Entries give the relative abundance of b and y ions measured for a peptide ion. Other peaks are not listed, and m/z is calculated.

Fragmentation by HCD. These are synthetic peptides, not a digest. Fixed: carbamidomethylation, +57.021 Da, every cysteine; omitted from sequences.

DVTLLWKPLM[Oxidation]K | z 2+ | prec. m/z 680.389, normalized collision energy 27
```text
147.1128	24.8 y1
316.1503	44.4 b3
429.2344	50.6 b4
466.2753	22.9 y7++
504.2850	48.4 y4
573.3412	63.2 y9++
632.3800	39.8 y5
818.4593	100.0 y6
931.5434	65.3 y7
1044.6274	24.9 y8
```

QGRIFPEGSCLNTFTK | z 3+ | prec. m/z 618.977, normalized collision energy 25
```text
147.1128	16.3 y1
248.1605	15.8 y2
301.6741	18.0 b5++
342.1884	2.9 b3
350.2005	27.2 b6++
395.2289	25.9 y3
414.7218	41.0 b7++
442.2207	32.1 y7++
443.2325	28.2 b8++
485.7368	24.1 y8++
486.7485	28.0 b9++
496.2766	14.3 y4
514.2475	18.3 y9++
566.7639	14.1 b10++
602.3409	100.0 b5
610.3195	82.8 y5
623.3058	5.1 b11++
627.2952	88.2 y11++
700.8294	4.6 y12++
723.4036	78.1 y6
730.8512	4.9 b13++
828.4363	45.5 b7
854.9092	10.2 b15++
863.9327	14.2 y15++
883.4342	72.9 y7
885.4577	36.1 b8
970.4662	31.4 y8
972.4897	14.8 b9
1027.4877	73.5 y9
1132.5204	4.3 b10
1156.5303	18.2 y10
1253.5830	11.7 y11
```

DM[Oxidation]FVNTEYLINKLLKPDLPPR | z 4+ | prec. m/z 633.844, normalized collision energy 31
```text
175.1190	39.3 y1
263.0696	100.0 b2
347.6978	25.6 y6++
369.2245	35.1 y3
410.1380	21.6 b3
411.7452	16.2 y7++
482.3085	89.5 y4
588.8768	18.9 y10++
597.3355	14.4 y5
645.8983	22.7 y11++
675.3895	26.3 y17+++
694.3882	99.7 y6
702.4403	44.0 y12++
758.9823	42.0 y13++
822.4832	48.3 y7
840.5140	41.3 y14++
905.0353	23.1 y15++
935.5673	25.4 y8
955.5591	29.5 y16++
1012.5806	25.6 y17++
```

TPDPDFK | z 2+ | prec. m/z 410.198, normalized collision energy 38
```text
147.1128	41.8 y1
199.1077	17.7 b2
294.1812	100.0 y2
314.1347	9.8 b3
359.6740	8.9 y6++
409.2082	14.4 y3
506.2609	79.7 y4
621.2878	11.7 y5
718.3406	4.9 y6
```

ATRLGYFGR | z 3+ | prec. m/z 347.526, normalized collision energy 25
```text
165.1002	0.5 b3++
173.0921	2.1 b2
175.1190	6.3 y1
190.1080	6.6 y3++
232.1404	27.8 y2
250.1530	0.8 b5++
271.6397	2.2 y4++
329.1932	6.3 b3
331.6847	0.6 b6++
379.2088	53.9 y3
405.2189	0.6 b7++
434.7430	25.5 y7++
442.2773	1.9 b4
485.2669	100.0 y8++
499.2987	27.6 b5
542.2722	8.8 y4
599.2936	6.7 y5
662.3621	15.3 b6
712.3777	3.9 y6
```

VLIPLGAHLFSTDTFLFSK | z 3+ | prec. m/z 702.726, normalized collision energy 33
```text
147.1128	7.8 y1
213.1598	100.0 b2
234.1448	20.4 y2
326.2438	6.5 b3
381.2133	19.9 y3
494.2973	10.1 y4
641.3657	5.3 y5
721.8694	8.3 y12++
742.4134	8.4 y6
785.8986	11.0 y14++
842.4407	9.9 y15++
857.4404	3.3 y7
890.9670	81.4 y16++
947.5091	17.0 y17++
958.4880	4.6 y8
1045.5200	16.4 y9
1192.5885	18.0 y10
1305.6725	10.4 y11
1442.7314	5.2 y12
```

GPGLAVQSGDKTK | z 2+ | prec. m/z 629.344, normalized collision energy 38
```text
147.1128	48.2 y1
155.0815	41.6 b2
212.1030	100.0 b3
248.1605	14.3 y2
325.1870	12.2 b4
376.2554	29.4 y3
396.2242	11.0 b5
635.3359	33.1 y6
763.3945	11.8 y7
862.4629	50.1 y8
933.5000	72.5 y9
```

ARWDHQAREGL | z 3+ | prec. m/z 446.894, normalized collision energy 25
```text
132.1019	7.2 y1
189.1234	4.3 y2
228.1455	4.2 b2
333.6590	63.8 b5++
337.1850	12.5 y6++
397.6883	61.2 b6++
405.7145	34.9 y7++
433.2068	9.5 b7++
474.2671	14.9 y4
511.2574	3.1 b8++
529.2518	56.5 b4
545.3042	99.2 y5
556.2676	8.3 y9++
604.2894	17.1 b10++
666.3107	58.5 b5
673.3628	100.0 y6
```

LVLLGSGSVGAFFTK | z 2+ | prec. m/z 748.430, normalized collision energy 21
```text
147.1128	4.3 y1
213.1598	61.2 b2
248.1605	11.6 y2
326.2438	100.0 b3
395.2289	13.6 y3
439.3279	36.0 b4
496.3493	13.1 b5
500.7585	0.3 y10++
529.2693	2.4 y11++
542.2973	12.2 y4
583.3813	9.3 b6
585.8113	15.2 y12++
613.3344	4.7 y5
640.4028	4.9 b7
642.3533	78.6 y13++
670.3559	25.2 y6
691.8876	3.5 y14++
727.4349	4.4 b8
769.4243	9.0 y7
826.5033	3.8 b9
856.4564	8.7 y8
883.5247	2.0 b10
913.4778	23.4 y9
954.5618	3.0 b11
1000.5098	22.7 y10
1057.5312	86.9 y11
1101.6302	2.5 b12
1170.6154	28.6 y12
1248.6987	1.7 b13
1283.6995	15.5 y13
1349.7463	0.8 b14
1382.7678	0.2 y14
```